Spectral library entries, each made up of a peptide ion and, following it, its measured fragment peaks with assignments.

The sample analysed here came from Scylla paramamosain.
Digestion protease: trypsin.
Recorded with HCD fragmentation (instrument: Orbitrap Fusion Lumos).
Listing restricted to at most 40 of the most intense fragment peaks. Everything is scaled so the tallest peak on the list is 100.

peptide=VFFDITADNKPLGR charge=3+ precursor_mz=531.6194
110.071 7
120.081 89 Imm-F
129.102 7
174.128 9
175.119 11 y1
201.124 16
217.134 23
219.149 42 a2
226.119 22
231.150 7
235.108 7
243.109 14
245.129 26
245.165 39
247.144 11 b2
259.144 31
263.103 16
267.150 10
269.125 9
271.141 10
273.160 13
297.120 12
297.156 59
314.146 9
345.156 9
368.193 26
373.187 100
399.203 8
410.172 9 int FFD
416.230 31
442.278 42 y4
444.225 60
470.240 17
486.267 9 y9++
515.263 10
570.373 7 y5
684.416 25 y6
799.443 19 y7
870.480 26 y8
971.529 35 y9
Conf.: very strong, 99%

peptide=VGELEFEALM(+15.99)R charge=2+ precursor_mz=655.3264
102.055 23 Imm-E
110.071 46
120.081 30 Imm-F
127.087 10
129.102 16 a2
136.076 25
157.097 38 b2
159.092 10
169.134 11
175.119 34 y1
187.071 26
197.128 24
201.123 8
215.139 19
233.129 7
243.134 25
251.150 8
254.150 9
258.145 10 a3
261.124 10
277.119 11
286.140 44 b3
300.156 17 int GEL
348.155 10 int FEA
442.277 35 y4-CH4SO
506.275 14 y4
571.320 35 y5-CH4SO
635.319 15 y5
718.388 100 y6-CH4SO
773.430 44
782.386 24 y6
829.420 20
837.428 8
847.430 94 y7-CH4SO
886.514 15
911.429 16 y7
960.515 54 y8-CH4SO
985.583 9
1089.557 9 y9-CH4SO
1146.579 42 y10-CH4SO
Conf.: very strong, 99%

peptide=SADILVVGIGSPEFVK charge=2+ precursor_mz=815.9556
101.071 12
110.071 100
120.081 64 Imm-F
127.087 15
129.102 20 y1-H2O
131.082 10 a2
136.076 46
147.113 11 y1
156.077 18
159.076 23 b2
159.092 21
173.128 13
175.119 26
178.302 17
185.165 11
201.123 34
207.113 23
213.160 11
215.139 11
223.155 9
227.103 34
227.175 12
229.118 14
235.119 12
251.150 16
274.104 91 b3
342.203 10 int DIL
359.193 27 a4
374.171 40 int PEF
387.188 35 b4
393.250 17 y3
445.245 12
472.277 10 a5
473.239 12 int PEFV
500.271 16 b5
619.345 44 y5
706.377 9 y6
763.398 21 y7
933.504 22 y9
1032.572 15 y10
Conf.: very strong, 99%

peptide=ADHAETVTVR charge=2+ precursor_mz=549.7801
110.071 54 Imm-H
141.066 4
156.077 7
167.055 11
173.128 5 int TV-CO
175.119 23 y1
178.301 24
178.307 18
181.108 9 int HA-CO
201.123 4 int TV
209.103 14 int HA
225.043 13
225.098 5 int DH-CO
236.066 4
239.095 36
253.093 11 int DH
257.160 4 y2-NH3
274.187 4 y2
278.125 4
295.103 4
299.062 14
306.120 25 b3-H2O
320.135 3
324.130 36 b3
358.208 5 y3-NH3
375.235 6 y3
377.156 4 b4-H2O
395.167 9 b4
447.742 5 y8-H2O++
456.748 27 y8++
474.302 8 y4
531.326 4
540.775 6 parent-H2O++
575.350 33 y5
686.380 7 y6-H2O
704.392 61 y6
731.405 5
757.418 5 y7-H2O
775.429 100 y7
912.489 6 y8
Conf.: very strong, 99%